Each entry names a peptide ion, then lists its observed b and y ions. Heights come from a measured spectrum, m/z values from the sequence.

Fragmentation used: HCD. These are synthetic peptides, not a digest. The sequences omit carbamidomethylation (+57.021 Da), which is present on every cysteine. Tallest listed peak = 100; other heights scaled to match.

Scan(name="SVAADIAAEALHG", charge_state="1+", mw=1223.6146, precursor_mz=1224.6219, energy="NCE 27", peak_list=[(213.0982,19,"y2"),(397.2194,24,"y4"),(526.2620,28,"y5"),(597.2991,20,"y6"),(628.3301,25,"b7"),(668.3362,33,"y7"),(781.4203,29,"y8"),(828.4098,45,"b9"),(899.4469,83,"b10"),(1012.5309,19,"b11"),(1149.5898,100,"b12")])

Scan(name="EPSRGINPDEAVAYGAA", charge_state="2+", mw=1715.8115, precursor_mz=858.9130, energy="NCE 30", peak_list=[(161.0921,15,"y2"),(218.1135,15,"y3"),(314.1347,2,"b3"),(381.1768,26,"y4"),(452.2140,11,"y5"),(470.2358,2,"b4"),(483.7356,9,"b9^2"),(548.2569,28,"b10^2"),(551.2824,3,"y6"),(583.7755,100,"b11^2"),(622.3195,13,"y7"),(633.3097,41,"b12^2"),(640.3413,9,"b6"),(668.8282,36,"b13^2"),(750.3599,6,"b14^2"),(754.3842,27,"b7"),(778.8706,7,"b15^2"),(814.3892,3,"b16^2"),(851.4370,1,"b8"),(963.4418,3,"y10"),(966.4639,16,"b9"),(1077.4847,8,"y11"),(1095.5065,12,"b10"),(1166.5437,31,"b11"),(1247.5902,10,"y13"),(1265.6121,31,"b12"),(1336.6492,42,"b13"),(1499.7125,4,"b14"),(1556.7340,2,"b15")])

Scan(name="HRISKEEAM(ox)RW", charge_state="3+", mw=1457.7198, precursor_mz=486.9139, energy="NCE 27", peak_list=[(311.6928,100,"b5^2"),(376.2141,100,"b6^2"),(440.7354,60,"b7^2"),(476.2540,20,"b8^2"),(508.2337,20,"y3"),(579.2708,60,"y4"),(622.3784,40,"b5"),(708.3134,60,"y5"),(837.3560,40,"y6")])

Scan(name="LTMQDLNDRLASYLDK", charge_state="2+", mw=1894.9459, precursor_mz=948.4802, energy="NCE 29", peak_list=[(147.1128,62,"y1"),(215.1390,30,"b2"),(262.1397,100,"y2"),(375.2238,53,"y3"),(538.2871,36,"y4"),(589.2650,27,"b5"),(625.3192,46,"y5"),(654.3513,12,"y11^2"),(696.3563,13,"y6"),(775.8941,24,"y13^2"),(809.4404,10,"y7"),(841.4143,69,"y14^2"),(891.9382,35,"y15^2"),(965.5414,36,"y8"),(1080.5684,9,"y9"),(1194.6113,24,"y10"),(1200.6041,9,"b10"),(1271.6412,40,"b11"),(1307.6954,23,"y11"),(1358.6732,24,"b12"),(1422.7223,27,"y12"),(1521.7366,36,"b13"),(1550.7809,7,"y13"),(1634.8207,27,"b14"),(1681.8214,7,"y14"),(1749.8477,11,"b15")])

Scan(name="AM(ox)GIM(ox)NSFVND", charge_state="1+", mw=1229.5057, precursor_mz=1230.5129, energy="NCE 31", peak_list=[(219.0798,64,"b2"),(276.1013,79,"b3"),(389.1853,100,"b4"),(536.2207,85,"b5"),(650.2637,71,"b6"),(737.2957,63,"b7"),(884.3641,43,"b8")])

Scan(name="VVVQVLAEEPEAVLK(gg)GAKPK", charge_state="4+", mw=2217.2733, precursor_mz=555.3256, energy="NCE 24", peak_list=[(199.1441,13,"b2"),(244.1656,7,"y2"),(298.2125,4,"b3"),(371.7321,1,"y6^2"),(417.9188,36,"y11^3"),(426.2711,22,"b4"),(428.2742,2,"y7^2"),(477.8084,2,"y8^2"),(500.3191,4,"y5"),(513.3269,5,"y9^2"),(525.3395,41,"b5"),(527.6263,4,"y14^3"),(565.3210,3,"y15^3"),(577.8482,5,"y10^2"),(626.3746,100,"y11^2"),(638.4236,14,"b6"),(641.0300,1,"y17^3"),(674.0527,4,"y18^3"),(690.8959,23,"y12^2"),(691.3965,17,"b19^3"),(709.4607,8,"b7"),(742.4570,2,"y6"),(755.4172,41,"y13^2"),(790.9358,86,"y14^2"),(838.5033,10,"b8"),(847.4778,18,"y15^2"),(855.5411,2,"y7"),(897.0120,14,"y16^2"),(954.6095,1,"y8"),(967.5459,2,"b9"),(1251.7419,1,"y11")])

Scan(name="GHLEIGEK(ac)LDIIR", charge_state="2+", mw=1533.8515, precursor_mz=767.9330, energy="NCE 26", peak_list=[(175.1190,10,"y1"),(195.0876,88,"b2"),(288.2030,4,"y2"),(308.1717,58,"b3"),(401.2871,19,"y3"),(437.2143,60,"b4"),(516.3140,6,"y4"),(550.2984,65,"b5"),(607.3198,9,"b6"),(629.3981,5,"y5"),(736.3624,5,"b7"),(739.4223,21,"y12^2"),(799.5036,15,"y6"),(928.5462,10,"y7"),(985.5677,100,"y8"),(1019.5520,5,"b9"),(1098.6517,57,"y9"),(1134.5790,12,"b10"),(1227.6943,70,"y10"),(1247.6631,5,"b11"),(1340.7784,81,"y11"),(1360.7471,5,"b12")])

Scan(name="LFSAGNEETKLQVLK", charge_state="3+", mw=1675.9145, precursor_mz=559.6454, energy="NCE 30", peak_list=[(147.1128,35,"y1"),(244.1656,4,"y4^2"),(260.1969,31,"y2"),(261.1598,43,"b2"),(348.1918,6,"b3"),(359.2653,18,"y3"),(487.3239,24,"y4"),(600.4079,32,"y5"),(629.8537,42,"y11^2"),(659.8355,3,"b12^2"),(665.3723,27,"y12^2"),(708.8883,100,"y13^2"),(782.4225,49,"y14^2"),(1201.6787,5,"y10"),(1258.7002,11,"y11")])

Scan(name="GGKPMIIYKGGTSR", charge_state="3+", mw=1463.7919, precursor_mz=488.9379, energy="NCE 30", peak_list=[(115.0502,1,"b2"),(175.1190,4,"y1"),(243.1452,5,"b3"),(303.1719,10,"y6^2"),(340.1979,1,"b4"),(363.1987,1,"y3"),(384.7036,7,"y7^2"),(420.2201,6,"y4"),(441.2456,5,"y8^2"),(471.2384,5,"b5"),(477.2416,64,"y5"),(497.7876,11,"y9^2"),(563.3079,9,"y10^2"),(584.3225,16,"b6"),(605.3365,24,"y6"),(611.8343,100,"y11^2"),(675.8818,2,"y12^2"),(697.4066,12,"b7"),(768.3999,22,"y7"),(860.4698,5,"b8"),(881.4839,11,"y8"),(994.5680,6,"y9"),(1125.6085,1,"y10")])

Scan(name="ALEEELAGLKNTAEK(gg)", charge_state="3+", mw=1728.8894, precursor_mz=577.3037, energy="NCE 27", peak_list=[(185.1284,48,"b2"),(261.1557,40,"y1"),(314.1711,8,"b3"),(390.1983,12,"y2"),(402.7141,1,"y6^2"),(443.2137,5,"b4"),(459.2562,2,"y7^2"),(461.2354,6,"y3"),(487.7669,6,"y8^2"),(523.2855,10,"y9^2"),(562.2831,3,"y4"),(572.2562,6,"b5"),(579.8275,9,"y10^2"),(635.3379,5,"b12^2"),(644.3488,10,"y11^2"),(676.3260,6,"y5"),(685.3403,2,"b6"),(708.8701,29,"y12^2"),(756.3774,4,"b7"),(773.3914,100,"y13^2"),(804.4210,11,"y6"),(829.9334,7,"y14^2"),(917.5051,6,"y7"),(974.5266,19,"y8"),(1045.5636,14,"y9"),(1158.6477,5,"y10"),(1287.6903,2,"y11")])